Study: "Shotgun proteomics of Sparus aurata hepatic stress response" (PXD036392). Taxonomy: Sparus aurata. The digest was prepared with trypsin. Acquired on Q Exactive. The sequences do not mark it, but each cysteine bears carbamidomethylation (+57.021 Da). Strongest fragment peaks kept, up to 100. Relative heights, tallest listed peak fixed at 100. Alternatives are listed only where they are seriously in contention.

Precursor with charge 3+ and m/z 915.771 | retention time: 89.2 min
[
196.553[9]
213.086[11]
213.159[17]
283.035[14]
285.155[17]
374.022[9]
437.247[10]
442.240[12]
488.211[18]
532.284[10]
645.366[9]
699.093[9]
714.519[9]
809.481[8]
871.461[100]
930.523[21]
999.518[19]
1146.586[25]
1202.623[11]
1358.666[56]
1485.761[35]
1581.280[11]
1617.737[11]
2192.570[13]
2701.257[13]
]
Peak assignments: 930.523 = y8 | 1202.623 = y11 +GTN | 1485.761 = y13 +PW | 285.155 = b3 +NGL
Possible sequences:
1. NGLDSAYSTYTSPWGTNPSQETIKK (prob. 0.60)
Probable second peptide in the scan: VIGSDPDFQPELAAAGSR/2 at m/z 915.46, with 213.159 = b2 | 532.284 = y6 | 645.366 = y7 | 871.461 = y9 | 999.518 = y10 | 1146.586 = y11 | 1358.666 = y13